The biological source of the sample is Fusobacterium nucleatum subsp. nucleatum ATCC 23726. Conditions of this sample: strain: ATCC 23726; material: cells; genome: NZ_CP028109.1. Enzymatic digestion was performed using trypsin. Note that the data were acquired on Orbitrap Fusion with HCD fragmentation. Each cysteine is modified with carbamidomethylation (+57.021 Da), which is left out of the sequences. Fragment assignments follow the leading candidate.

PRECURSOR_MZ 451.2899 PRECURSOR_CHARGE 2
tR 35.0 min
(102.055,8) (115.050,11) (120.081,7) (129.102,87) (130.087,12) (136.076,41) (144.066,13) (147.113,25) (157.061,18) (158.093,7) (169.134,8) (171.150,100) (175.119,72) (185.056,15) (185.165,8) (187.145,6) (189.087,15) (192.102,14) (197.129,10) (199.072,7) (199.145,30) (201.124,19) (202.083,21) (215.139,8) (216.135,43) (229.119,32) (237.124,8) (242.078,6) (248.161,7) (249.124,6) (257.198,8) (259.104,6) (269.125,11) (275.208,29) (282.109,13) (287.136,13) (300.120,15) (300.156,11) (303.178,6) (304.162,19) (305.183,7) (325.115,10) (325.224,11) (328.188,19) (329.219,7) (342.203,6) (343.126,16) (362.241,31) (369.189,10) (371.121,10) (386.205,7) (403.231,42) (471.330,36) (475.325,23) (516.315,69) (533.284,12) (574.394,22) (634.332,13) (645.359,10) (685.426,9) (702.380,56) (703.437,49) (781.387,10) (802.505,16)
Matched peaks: 147.11 = y1, 275.21 = y2, 362.24 = y3, 475.33 = y4, 574.39 = y5, 703.44 = y6, 802.51 = y7, 199.15 = b2, 328.19 = b3, 129.10 = y1-18, 130.09 = y1-17, 257.20 = y2-18, 685.43 = y6-18, 171.15 = a2, 329.22 = internal-ISK, 342.20 = internal-EVI, 102.06 = imm. E
What it could be: {"VVEVISKK": "confident"}
Molecular formula: C41H76N10O12
Precursor error: +0.9 ppm
Intensity explained: 37%
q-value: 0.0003
Source protein: Peptidase S24-like protein (HMPREF0397_0467, D5RB82)
Organism: Fusobacterium nucleatum
Precursor neutral mass: 900.565 Da
Probably mixed in: SNGELVER (2+, m/z 452.23): 175.12 = y1, 202.08 = b2, 259.10 = b3, 304.16 = y2, 403.23 = y3, 516.32 = y4, 645.36 = y5, 702.38 = y6